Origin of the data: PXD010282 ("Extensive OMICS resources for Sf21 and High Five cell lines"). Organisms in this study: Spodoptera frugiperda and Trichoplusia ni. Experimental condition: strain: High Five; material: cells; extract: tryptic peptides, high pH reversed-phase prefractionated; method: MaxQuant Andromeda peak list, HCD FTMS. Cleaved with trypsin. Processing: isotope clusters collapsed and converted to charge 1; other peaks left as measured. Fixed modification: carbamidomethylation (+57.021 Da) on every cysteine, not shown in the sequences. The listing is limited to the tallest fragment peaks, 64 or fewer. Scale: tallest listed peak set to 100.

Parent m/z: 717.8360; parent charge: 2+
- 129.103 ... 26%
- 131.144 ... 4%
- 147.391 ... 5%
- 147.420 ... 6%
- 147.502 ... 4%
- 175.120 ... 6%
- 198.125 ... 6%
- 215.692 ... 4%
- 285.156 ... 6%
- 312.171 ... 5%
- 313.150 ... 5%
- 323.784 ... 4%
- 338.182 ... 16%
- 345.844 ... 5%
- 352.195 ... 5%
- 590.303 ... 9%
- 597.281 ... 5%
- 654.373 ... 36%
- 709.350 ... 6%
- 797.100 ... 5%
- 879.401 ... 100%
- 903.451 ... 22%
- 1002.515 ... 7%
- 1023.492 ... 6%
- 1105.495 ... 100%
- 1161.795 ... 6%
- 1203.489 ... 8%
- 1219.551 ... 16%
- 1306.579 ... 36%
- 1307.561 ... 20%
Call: KSNPEPWEEYR (prob. 99%)
Mods: none; Monoisotopic mass: 1433.6575 Da; Mass error: -0.1 ppm; Backbone bonds with an ion: 6 of 10; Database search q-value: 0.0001; Observed mass: 1433.657 Da
Peak identities: 175.120: y1; 198.125: b2-H2O; 312.171: b3-H2O; 313.150: b3-NH3; 338.182: y2; 879.401: y6; 1105.495: y8; 1219.551: y9; 1306.579: y10